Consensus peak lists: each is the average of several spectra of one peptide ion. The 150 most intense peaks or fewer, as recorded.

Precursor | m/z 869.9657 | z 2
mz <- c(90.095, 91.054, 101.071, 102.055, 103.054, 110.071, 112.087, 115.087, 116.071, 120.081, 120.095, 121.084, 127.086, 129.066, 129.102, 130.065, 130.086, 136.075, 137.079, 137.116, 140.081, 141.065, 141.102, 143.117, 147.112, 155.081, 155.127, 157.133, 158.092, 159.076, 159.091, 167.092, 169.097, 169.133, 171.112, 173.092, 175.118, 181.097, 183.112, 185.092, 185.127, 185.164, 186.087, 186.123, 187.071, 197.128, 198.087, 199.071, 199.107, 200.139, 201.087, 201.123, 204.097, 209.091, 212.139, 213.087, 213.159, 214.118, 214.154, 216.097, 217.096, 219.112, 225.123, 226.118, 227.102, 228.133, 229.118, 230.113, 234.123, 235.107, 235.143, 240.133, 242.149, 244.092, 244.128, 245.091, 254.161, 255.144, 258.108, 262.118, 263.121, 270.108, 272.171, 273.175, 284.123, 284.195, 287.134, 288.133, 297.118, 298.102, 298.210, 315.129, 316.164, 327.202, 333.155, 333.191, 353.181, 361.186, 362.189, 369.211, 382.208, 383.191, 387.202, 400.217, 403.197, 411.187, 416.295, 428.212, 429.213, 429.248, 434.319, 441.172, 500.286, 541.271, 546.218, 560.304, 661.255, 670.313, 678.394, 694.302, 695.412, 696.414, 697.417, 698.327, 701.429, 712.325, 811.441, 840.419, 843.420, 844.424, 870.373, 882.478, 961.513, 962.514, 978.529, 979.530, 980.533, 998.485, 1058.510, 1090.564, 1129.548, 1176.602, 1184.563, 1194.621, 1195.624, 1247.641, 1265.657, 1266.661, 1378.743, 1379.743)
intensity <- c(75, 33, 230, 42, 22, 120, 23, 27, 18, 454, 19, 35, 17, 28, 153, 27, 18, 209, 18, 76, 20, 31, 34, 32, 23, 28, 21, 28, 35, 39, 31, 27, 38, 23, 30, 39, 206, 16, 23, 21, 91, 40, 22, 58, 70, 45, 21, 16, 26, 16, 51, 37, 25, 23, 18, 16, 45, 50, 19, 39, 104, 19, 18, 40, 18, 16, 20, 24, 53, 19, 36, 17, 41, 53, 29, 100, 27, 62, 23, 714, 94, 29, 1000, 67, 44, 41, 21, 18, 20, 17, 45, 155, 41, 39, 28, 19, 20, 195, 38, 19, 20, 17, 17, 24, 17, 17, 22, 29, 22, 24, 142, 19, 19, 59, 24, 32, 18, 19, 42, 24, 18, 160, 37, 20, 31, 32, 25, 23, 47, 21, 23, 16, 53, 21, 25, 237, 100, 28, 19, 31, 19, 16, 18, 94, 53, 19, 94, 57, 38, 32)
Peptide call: FNVLASQPADFDR(+10.01)IK(+8.01) - very strong, 99%
Molecular formula: C66[13C]12H121N15[15N]6O23
Monoisotopic mass: 1737.9169 Da
Matched intensity: 41%
Backbone bonds with an ion: 10 of 14
Protein match: Ribose import binding protein RbsB (rbsB, P02925)
Residues: 179-193
Assignments: 262.118 b2, 120.081 imm(F), 979.530 y8, 101.071 imm(Q), 361.186 b3, 696.414 y5, 434.319 y3, 980.533 y8 iso1, 245.091 b2-NH3, 1194.621 y10, 263.121 b2 iso1, 1265.657 y11, 137.116 y1-H2O, 1266.661 y11 iso1, 234.123 a2, 1195.624 y10 iso1, 961.513 y8-H2O, 284.123 internal PAD, 284.195 internal VLA, 327.202 internal NVL, 1378.743 y12, 362.189 b3 iso1, 697.417 y5 iso1, 121.084 imm(F) iso1, 1379.743 y12 iso1, 712.325 internal PADFDR(+10.01), 1090.564 y9-NH3, 811.441 y6, 546.218 internal PADFD, 400.217 internal LASQ, 840.419 b8-NH3, 429.213 internal FDR(+10.01), 962.514 y8-H2O iso1, 287.134 internal ASQ, 155.127 y1, 333.191 a3, 1247.641 y11-H2O, 1176.602 y10-H2O, 882.478 y7

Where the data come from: The biological source of the sample is Escherichia coli. Peptide fragmentation: HCD.